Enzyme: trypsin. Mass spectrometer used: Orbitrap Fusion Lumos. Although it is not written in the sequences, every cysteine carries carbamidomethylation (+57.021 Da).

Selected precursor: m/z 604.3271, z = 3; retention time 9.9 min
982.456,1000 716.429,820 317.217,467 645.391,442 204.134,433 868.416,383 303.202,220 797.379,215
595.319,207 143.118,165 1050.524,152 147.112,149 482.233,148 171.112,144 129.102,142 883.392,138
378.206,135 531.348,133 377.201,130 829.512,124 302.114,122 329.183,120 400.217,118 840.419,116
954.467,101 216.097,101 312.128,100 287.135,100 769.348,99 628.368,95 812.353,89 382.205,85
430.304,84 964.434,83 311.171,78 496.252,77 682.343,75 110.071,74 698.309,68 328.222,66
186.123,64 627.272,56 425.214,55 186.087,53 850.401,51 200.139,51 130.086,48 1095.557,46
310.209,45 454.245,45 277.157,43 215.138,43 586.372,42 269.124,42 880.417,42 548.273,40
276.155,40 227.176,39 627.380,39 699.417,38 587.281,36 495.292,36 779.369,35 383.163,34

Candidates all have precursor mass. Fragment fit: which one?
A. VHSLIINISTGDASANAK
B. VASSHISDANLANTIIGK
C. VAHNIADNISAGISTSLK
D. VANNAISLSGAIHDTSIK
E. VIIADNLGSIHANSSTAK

VASSHISDANLANTIIGK, option B.

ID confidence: high
Peak labels:
immonium H 110.071
y(1)-H2O 129.102
y(1)-NH3 130.086
a(2) 143.118
y(1) 147.112
b(2) 171.112
int. AN 186.087
y(2)-H2O 186.123
y(2) 204.134
int. TI 215.138
int. NT 216.097
int. II 227.176
int. ANT-H2O 269.124
int. ANT 287.135
int. TII-H2O 310.209
int. NTI-H2O 311.171
int. SSH 312.128
y(3) 317.217
int. TII 328.222
int. NTI 329.183
int. LANT 400.217
int. SSHI 425.214
y(4) 430.304
b(5) 482.233
y(5) 531.348
b(11) 2+ 548.273
b(6) 595.319
y(6)-H2O 627.380
y(6)-NH3 628.368
y(6) 645.391
b(7) 682.343
y(7) 716.429
b(8)-H2O 779.369
b(8) 797.379
y(8) 829.512
a(9) 840.419
b(9)-H2O 850.401
b(9) 868.416
a(10) 954.467
b(10) 982.456